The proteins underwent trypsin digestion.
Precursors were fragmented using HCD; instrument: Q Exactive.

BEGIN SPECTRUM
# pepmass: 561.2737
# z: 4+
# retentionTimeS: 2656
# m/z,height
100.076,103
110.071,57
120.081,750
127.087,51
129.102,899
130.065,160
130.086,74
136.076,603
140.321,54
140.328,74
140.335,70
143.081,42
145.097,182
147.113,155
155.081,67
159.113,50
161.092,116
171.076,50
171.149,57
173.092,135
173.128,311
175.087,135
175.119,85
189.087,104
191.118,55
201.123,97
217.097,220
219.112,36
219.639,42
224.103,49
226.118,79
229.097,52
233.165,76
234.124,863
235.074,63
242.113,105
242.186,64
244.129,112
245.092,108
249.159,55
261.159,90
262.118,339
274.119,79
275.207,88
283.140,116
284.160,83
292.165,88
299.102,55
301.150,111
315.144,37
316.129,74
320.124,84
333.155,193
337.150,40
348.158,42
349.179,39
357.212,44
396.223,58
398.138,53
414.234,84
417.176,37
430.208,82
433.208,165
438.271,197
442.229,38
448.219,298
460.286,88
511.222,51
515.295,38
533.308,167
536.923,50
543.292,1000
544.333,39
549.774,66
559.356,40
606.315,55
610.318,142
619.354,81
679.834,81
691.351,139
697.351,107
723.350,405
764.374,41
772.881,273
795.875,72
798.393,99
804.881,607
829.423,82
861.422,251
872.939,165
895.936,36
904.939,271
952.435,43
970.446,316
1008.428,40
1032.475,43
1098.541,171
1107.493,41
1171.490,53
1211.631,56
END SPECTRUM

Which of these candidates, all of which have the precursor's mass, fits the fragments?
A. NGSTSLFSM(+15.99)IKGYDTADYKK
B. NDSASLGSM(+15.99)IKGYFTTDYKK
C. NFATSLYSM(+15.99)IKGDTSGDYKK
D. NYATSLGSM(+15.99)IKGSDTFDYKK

Choice C, NFATSLYSM(+15.99)IKGDTSGDYKK.

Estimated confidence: 0.99
Peak assignments: 129.102 y1-H2O; 234.124 a2; 120.081 imm. F; 804.881 y14^2; 136.076 imm. Y; 723.350 y13^2; 262.118 b2; 970.446 y9; 173.128 internal SL-CO; 772.881 y14-CH4SO^2; 904.939 y16^2; 861.422 y15^2; 438.271 y3; 333.155 b3; 145.097 internal AT-CO; 1098.541 y10; 872.939 y16-CH4SO^2; 147.113 y1; 610.318 y5; 691.351 y13-CH4SO^2; 173.092 internal AT; 161.092 internal TS-CO; 301.150 internal KGD; 245.092 b2-NH3; 697.351 y6; 189.087 internal TS; 798.393 y7; 201.123 internal SL; 275.207 y2; 292.165 internal YK; 414.234 internal IKGD; 829.423 y15-CH4SO^2; 679.834 y12^2; 316.129 b3-NH3; 130.086 y1-NH3; 795.875 y14-H2O^2; 155.081 internal AT-H2O; 549.774 y10^2; 242.186 internal IK; 235.074 internal SM(+15.99); 1211.631 y11; 606.315 y11^2; 191.118 internal FA-CO; 398.138 internal YSM(+15.99); 511.222 internal LYSM(+15.99); 536.923 y14^3; 171.076 internal TS-H2O; 952.435 y9-H2O; 219.639 y3^2; 348.158 internal SM(+15.99)I; 349.179 y6^2; 315.144 b3-H2O; 417.176 b4-NH3; 219.112 internal FA; 895.936 y16-H2O^2